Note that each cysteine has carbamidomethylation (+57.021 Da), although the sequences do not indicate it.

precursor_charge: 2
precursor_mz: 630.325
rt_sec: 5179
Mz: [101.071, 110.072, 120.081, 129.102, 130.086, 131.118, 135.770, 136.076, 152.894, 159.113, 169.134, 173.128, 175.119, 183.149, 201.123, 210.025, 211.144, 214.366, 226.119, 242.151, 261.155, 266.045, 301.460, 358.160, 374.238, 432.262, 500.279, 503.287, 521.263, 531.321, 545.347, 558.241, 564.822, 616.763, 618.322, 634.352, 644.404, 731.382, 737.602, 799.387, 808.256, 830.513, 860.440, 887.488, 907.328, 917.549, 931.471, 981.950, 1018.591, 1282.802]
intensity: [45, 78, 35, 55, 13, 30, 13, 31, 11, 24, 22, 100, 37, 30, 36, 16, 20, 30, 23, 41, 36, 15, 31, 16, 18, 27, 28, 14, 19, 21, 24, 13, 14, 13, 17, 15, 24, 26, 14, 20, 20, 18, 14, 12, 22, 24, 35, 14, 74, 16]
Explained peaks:
261.16	y2
374.24	y3
503.29	y4
731.38	y6
860.44	y7
931.47	y8
201.12	b2
129.10	y1-H2O
130.09	y1-NH3
521.26	y9-H2O^2
173.13	a2
358.16	internal ELD
101.07	immonium Q
Best candidate: SLQAELDEINK (0.99)
Calculated monoisotopic mass: 1258.6405 Da | Cleavages seen: 7 of 10 | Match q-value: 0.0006 | Protein's organism: Sus scrofa | Observed mass: 1258.635 Da
Likely co-fragmented peptide: LQTSSVLVSGLR, charge 2, m/z 630.37; its peaks: y1 175.12, b2 242.15, y5 531.32, y6 644.40, y8 830.51, y10 1018.59

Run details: Organism: Sus scrofa domesticus. Peptides were generated by digestion with trypsin. How were the spectra acquired? On Q Exactive HF, using HCD.